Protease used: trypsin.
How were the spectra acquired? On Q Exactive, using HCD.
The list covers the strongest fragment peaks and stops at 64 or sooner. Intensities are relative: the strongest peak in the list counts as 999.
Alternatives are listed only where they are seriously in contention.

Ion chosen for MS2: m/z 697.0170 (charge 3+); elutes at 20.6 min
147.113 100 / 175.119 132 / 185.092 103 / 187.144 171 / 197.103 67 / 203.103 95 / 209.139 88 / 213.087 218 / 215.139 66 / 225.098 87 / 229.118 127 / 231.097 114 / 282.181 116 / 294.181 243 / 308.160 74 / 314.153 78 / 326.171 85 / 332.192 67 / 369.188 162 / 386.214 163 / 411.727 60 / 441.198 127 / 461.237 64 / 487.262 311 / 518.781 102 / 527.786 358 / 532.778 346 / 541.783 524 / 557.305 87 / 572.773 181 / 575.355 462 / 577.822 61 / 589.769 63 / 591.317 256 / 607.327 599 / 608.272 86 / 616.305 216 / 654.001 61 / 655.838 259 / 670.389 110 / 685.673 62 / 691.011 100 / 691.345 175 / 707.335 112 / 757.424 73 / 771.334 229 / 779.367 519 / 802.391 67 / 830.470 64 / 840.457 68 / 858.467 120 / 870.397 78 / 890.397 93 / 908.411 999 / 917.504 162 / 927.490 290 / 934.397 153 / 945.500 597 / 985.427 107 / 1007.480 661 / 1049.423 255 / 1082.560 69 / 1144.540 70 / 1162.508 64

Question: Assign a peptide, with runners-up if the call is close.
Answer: ERGITISTSHVEYETPNR
Certainty: 0.99
Could also be: none

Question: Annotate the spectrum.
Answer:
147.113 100 none / 175.119 132 y1 / 185.092 103 none / 187.144 171 IT-CO internal / 197.103 67 SH-CO internal / 203.103 95 none / 209.139 88 none / 213.087 218 none / 215.139 66 IT internal / 225.098 87 SH internal / 229.118 127 VE internal / 231.097 114 none / 282.181 116 none / 294.181 243 none / 308.160 74 none / 314.153 78 none / 326.171 85 none / 332.192 67 none / 369.188 162 y3-NH3 / 386.214 163 y3 / 411.727 60 none / 441.198 127 none / 461.237 64 none / 487.262 311 y4 / 518.781 102 none / 527.786 358 none / 532.778 346 b10-H2O(2+) / 541.783 524 b10(2+) / 557.305 87 b5 / 572.773 181 y9(2+) / 575.355 462 none / 577.822 61 none / 589.769 63 none / 591.317 256 b11(2+) / 607.327 599 none / 608.272 86 none / 616.305 216 y5 / 654.001 61 y17(3+) / 655.838 259 b12(2+) / 670.389 110 b6 / 685.673 62 none / 691.011 100 prec-H2O(3+) / 691.345 175 prec-NH3(3+) / 707.335 112 none / 757.424 73 b7 / 771.334 229 none / 779.367 519 y6 / 802.391 67 none / 830.470 64 a8 / 840.457 68 b8-H2O / 858.467 120 b8 / 870.397 78 none / 890.397 93 y7-H2O / 908.411 999 y7 / 917.504 162 a9 / 927.490 290 b9-H2O / 934.397 153 none / 945.500 597 b9 / 985.427 107 none / 1007.480 661 y8 / 1049.423 255 none / 1082.560 69 b10 / 1144.540 70 y9 / 1162.508 64 none
Further peaks fit a co-eluting peptide: ETIDYYM(+15.99)ENAK (2+), giving 147.113 y1, 231.097 b2, 332.192 y3, 461.237 y4, 608.272 y5, 771.334 y6, 934.397 y7, 1049.423 y8, 1162.508 y9